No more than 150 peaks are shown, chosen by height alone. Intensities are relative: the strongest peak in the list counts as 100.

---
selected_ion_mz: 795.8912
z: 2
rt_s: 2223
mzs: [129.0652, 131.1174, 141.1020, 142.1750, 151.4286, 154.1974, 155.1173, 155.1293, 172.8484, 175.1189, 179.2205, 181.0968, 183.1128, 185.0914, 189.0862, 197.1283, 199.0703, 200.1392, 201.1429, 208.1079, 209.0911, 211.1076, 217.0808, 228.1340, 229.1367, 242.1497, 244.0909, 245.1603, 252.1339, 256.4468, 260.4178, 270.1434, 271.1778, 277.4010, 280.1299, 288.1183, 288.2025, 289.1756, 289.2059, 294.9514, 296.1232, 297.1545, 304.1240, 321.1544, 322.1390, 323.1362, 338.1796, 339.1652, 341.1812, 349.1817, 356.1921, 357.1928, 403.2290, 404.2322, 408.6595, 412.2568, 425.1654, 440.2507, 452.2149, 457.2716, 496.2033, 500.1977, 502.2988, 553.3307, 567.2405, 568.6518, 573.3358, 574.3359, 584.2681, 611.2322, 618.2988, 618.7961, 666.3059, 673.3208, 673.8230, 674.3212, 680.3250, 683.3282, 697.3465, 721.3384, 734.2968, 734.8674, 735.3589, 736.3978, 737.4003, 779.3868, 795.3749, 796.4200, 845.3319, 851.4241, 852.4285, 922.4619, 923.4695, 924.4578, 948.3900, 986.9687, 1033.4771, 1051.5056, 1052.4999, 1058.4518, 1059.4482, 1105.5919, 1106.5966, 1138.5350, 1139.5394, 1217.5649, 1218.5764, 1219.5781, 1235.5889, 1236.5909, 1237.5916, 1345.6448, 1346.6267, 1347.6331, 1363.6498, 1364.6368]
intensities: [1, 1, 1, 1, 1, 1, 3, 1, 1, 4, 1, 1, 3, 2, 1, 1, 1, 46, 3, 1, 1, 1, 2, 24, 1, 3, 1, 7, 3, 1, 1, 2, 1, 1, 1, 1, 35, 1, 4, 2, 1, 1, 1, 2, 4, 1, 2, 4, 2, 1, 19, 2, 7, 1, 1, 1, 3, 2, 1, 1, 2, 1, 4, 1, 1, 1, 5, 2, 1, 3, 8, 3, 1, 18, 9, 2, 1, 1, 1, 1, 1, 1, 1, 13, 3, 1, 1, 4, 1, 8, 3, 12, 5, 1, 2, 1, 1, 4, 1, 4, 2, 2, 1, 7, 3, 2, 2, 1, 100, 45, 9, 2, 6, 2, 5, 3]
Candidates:
1. NIQPSEADYAVDIR | near certain
Mods: none
Cleavages seen: 12 of 13
Species: Homo sapiens
Measured neutral mass: 1589.768 Da
Order not shown by the fragments: N1-I2
Peak labels:
- 175.1189: y1
- 288.2025: y2
- 403.2290: y3
- 502.2988: y4
- 573.3358: y5
- 736.3978: y6
- 851.4241: y7
- 922.4619: y8
- 1051.5056: y9
- 1138.5350: y10
- 1235.5889: y11
- 618.2988: y11(2+)
- 1363.6498: y12
- 228.1340: b2
- 356.1921: b3
- 271.1778: y2-NH3
- 1345.6448: y12-H2O
- 1346.6267: y12-NH3
- 673.3208: y12-H2O(2+)
- 211.1076: b2-NH3
- 338.1796: b3-H2O
- 339.1652: b3-NH3
- 200.1392: a2
- 185.0914: internal PS
- 189.0862: internal SE-CO
- 199.0703: internal SE-H2O
- 217.0808: internal SE
- 242.1497: internal IQ
- 288.1183: internal SEA
- 500.1977: internal PSEAD
- 201.1429: a2 M+1
- 229.1367: b2 M+1
- 289.2059: y2 M+1
- 357.1928: b3 M+1
- 404.2322: y3 M+1
- 574.3359: y5 M+1
- 618.7961: y11(2+) M+1
- 673.8230: y12-H2O(2+) M+1
- 674.3212: y12-H2O(2+) M+2
- 737.4003: y6 M+1
- 852.4285: y7 M+1
- 923.4695: y8 M+1
- 1052.4999: y9 M+1
- 1139.5394: y10 M+1
- 1236.5909: y11 M+1
- 1237.5916: y11 M+2
- 1347.6331: y12-NH3 M+1

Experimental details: Source species: Homo sapiens. Fragmentation was done with HCD.